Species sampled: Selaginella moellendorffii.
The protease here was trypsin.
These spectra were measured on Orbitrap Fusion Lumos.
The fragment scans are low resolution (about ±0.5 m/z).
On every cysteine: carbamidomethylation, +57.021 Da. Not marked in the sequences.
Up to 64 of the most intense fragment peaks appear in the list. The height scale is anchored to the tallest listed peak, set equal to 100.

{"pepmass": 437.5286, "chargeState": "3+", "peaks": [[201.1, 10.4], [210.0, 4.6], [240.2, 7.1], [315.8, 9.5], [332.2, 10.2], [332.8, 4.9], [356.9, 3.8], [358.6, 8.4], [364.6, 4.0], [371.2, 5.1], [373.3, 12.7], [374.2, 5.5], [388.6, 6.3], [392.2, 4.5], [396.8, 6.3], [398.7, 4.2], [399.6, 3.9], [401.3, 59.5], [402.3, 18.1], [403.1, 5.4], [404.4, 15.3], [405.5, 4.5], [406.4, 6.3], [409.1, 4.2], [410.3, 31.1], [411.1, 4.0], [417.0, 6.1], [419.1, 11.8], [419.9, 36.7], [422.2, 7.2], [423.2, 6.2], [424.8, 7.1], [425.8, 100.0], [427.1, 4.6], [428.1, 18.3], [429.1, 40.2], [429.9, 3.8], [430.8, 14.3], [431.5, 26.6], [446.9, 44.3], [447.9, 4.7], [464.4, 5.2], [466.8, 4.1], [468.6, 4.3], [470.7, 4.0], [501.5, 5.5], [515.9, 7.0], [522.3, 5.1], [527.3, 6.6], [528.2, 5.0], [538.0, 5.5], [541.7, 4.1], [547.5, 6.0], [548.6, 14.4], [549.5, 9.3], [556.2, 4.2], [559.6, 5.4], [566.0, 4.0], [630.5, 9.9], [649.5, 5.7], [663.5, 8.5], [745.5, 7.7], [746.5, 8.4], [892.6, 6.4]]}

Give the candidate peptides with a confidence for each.
1. EKNFEDM(+15.99)PER | 98%

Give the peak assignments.
201.1 = y3(2+), 315.8 = b5-18(2+), 332.2 = y5(2+), 373.3 = b6-18(2+), 396.8 = y6(2+), 401.3 = y3, 402.3 = y3+i, 446.9 = b7-18(2+), 527.3 = y8(2+), 548.6 = y4, 663.5 = y5